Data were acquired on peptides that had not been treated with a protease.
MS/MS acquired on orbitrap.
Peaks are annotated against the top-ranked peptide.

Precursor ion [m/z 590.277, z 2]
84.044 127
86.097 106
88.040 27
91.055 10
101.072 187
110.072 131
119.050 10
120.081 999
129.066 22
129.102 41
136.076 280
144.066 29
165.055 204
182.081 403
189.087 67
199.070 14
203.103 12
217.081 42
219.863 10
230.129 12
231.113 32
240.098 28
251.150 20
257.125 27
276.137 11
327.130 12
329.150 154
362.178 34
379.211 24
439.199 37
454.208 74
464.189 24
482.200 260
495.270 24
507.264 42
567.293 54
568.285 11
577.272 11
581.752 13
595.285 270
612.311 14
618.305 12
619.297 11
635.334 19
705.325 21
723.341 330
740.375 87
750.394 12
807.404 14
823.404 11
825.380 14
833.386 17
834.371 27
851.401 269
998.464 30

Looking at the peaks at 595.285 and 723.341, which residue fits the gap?
Delta = 128.056; match: glutamine (Q) (residue mass 128.059).

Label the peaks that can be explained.
Imm-Q-NH3 84.044; Imm-L/I 86.097; a1 88.040; Imm-Q 101.072; Imm-H 110.072; Imm-F 120.081; Imm-Y 136.076; y1 182.081; a2 189.087; b2-H2O 199.070; b2 217.081; internal-HI 251.150; internal-QQ 257.125; b3-H2O 327.130; y2 329.150; b6^2+ 362.178; internal-QHI 379.211; y3-H2O 439.199; a4 454.208; b4-H2O 464.189; b4 482.200; internal-QHIQ 507.264; a5 567.293; b5-H2O 577.272; b5 595.285; b6-H2O 705.325; b6 723.341; a7 823.404; b7-H2O 833.386; b7-NH3 834.371; b7 851.401; b8 998.464

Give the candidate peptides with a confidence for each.
DTQHIQQFY
Probability correct: 99%

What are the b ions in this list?
b2, b4, b5, b6, b7 and b8.

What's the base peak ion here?
m/z 120.081, ion Imm-F, the immonium ion of phenylalanine.

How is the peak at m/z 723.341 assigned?
Ion b6 is the peak at m/z 723.341: the first 6 residues (DTQHIQ), charge 1+.

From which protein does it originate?
Nuclear receptor subfamily 4 group A member 2 (NR4A2, P43354), residues 399 to 407.